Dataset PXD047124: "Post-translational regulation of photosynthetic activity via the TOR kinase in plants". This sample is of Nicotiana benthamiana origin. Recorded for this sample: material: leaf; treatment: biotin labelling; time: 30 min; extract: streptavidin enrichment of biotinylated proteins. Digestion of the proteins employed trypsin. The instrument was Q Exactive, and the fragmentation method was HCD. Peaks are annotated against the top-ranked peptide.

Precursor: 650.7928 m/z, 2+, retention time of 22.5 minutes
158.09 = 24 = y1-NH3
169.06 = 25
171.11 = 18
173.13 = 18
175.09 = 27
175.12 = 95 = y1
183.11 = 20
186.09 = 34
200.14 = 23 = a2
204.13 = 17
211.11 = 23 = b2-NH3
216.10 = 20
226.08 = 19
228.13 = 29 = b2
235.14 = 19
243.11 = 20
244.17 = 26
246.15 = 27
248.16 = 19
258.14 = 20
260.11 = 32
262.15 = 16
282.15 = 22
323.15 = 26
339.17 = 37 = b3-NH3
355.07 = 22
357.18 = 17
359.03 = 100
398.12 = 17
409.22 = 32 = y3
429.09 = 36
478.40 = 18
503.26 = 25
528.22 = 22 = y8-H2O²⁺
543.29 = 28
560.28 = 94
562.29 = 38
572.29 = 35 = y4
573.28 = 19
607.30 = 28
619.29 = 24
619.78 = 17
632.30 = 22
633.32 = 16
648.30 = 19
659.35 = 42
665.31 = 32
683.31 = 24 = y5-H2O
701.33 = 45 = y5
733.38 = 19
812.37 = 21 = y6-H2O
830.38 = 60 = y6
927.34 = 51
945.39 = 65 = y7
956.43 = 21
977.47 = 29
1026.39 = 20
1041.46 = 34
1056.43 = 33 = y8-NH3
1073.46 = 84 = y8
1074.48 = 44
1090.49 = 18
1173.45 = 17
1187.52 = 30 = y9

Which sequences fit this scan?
{"INQDEEYSFR": 0.99}

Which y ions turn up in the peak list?
y1, y3, y4, y5, y6, y7, y8 and y9.